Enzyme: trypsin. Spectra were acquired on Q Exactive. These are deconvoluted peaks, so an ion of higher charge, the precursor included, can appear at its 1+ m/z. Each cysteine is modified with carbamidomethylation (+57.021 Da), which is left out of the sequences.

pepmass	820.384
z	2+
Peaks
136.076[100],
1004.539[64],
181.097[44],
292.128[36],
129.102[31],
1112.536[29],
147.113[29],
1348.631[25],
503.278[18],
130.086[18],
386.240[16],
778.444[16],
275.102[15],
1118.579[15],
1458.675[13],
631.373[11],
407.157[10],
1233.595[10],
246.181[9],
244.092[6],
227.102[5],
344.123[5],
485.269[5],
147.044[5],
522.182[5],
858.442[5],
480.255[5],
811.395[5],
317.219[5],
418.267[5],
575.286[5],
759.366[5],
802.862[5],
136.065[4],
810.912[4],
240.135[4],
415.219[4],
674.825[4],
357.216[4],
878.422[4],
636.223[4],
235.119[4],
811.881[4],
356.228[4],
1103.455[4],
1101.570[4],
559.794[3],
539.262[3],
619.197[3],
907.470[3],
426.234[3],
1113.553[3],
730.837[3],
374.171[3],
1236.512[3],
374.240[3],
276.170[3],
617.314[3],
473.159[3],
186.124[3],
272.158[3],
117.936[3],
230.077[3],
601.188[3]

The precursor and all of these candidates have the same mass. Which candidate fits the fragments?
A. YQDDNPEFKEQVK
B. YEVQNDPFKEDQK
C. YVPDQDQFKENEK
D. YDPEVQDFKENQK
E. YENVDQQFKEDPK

Candidate A. Matches among the b and y ions: 17 for A, 1 for B, 1 for C, 1 for D and 4 for E.

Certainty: 0.99
Fragment annotation:
* 129.102 = y1-H2O
* 130.086 = y1-NH3
* 136.076 = Imm-Y
* 147.113 = y1
* 227.102 = PE internal
* 230.077 = DN internal
* 244.092 = QD internal
* 246.181 = y2
* 275.102 = b2-NH3
* 276.170 = FK internal
* 292.128 = b2
* 356.228 = y3-H2O
* 357.216 = y3-NH3
* 374.171 = PEF internal
* 374.240 = y3
* 407.157 = b3
* 473.159 = QDDN internal
* 485.269 = y4-H2O
* 503.278 = y4
* 522.182 = b4
* 559.794 = y9^2+
* 617.314 = y10^2+
* 619.197 = b5-NH3
* 631.373 = y5
* 636.223 = b5
* 674.825 = y11^2+
* 759.366 = PEFKEQ internal
* 778.444 = y6
* 1004.539 = y8
* 1101.570 = y9-NH3
* 1118.579 = y9
* 1233.595 = y10
* 1348.631 = y11
* 1458.675 = y12-H2O